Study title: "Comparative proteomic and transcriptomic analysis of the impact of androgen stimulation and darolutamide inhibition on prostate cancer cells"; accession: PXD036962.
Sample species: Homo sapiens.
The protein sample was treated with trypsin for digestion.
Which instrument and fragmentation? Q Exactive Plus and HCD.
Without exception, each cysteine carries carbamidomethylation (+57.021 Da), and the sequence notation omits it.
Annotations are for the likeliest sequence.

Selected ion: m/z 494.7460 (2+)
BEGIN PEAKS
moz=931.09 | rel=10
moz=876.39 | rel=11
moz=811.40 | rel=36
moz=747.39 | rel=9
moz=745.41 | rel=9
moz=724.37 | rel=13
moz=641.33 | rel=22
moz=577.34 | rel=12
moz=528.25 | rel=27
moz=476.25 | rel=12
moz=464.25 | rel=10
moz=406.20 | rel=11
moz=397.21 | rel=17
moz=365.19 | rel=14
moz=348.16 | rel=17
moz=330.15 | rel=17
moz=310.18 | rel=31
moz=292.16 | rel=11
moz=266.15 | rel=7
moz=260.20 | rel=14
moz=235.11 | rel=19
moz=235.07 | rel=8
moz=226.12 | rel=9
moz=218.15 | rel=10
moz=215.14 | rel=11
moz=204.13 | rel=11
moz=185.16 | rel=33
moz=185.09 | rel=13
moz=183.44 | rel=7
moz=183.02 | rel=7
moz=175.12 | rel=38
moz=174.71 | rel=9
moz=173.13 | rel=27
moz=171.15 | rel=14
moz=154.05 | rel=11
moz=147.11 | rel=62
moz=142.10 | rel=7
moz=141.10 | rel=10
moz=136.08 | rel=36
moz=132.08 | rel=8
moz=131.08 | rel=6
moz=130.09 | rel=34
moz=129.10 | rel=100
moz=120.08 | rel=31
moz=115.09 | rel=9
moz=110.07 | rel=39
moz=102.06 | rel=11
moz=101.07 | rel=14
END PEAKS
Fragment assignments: y1 147.11; y2 218.15; y3 365.19; y4 528.25; y5 641.33; b3 348.16; y1-H2O 129.10; y1-NH3 130.09; y6-CH4SO 724.37; y7-CH4SO 811.40; b3-H2O 330.15; a2 173.13; immonium Y 136.08
Candidates, best first:
  ISM[+15.9949]LYM[+15.9949]AK (prob. 99%)
Modified residues: oxidation on M3 and oxidation on M6
Chemical formula: C43H73N9O13S2
Theoretical neutral mass: 987.4769 Da
Mass error: +0.5 ppm
Protein's organism: Homo sapiens
Precursor neutral mass: 987.477 Da
Order not fixed by the main ion series: I1-M3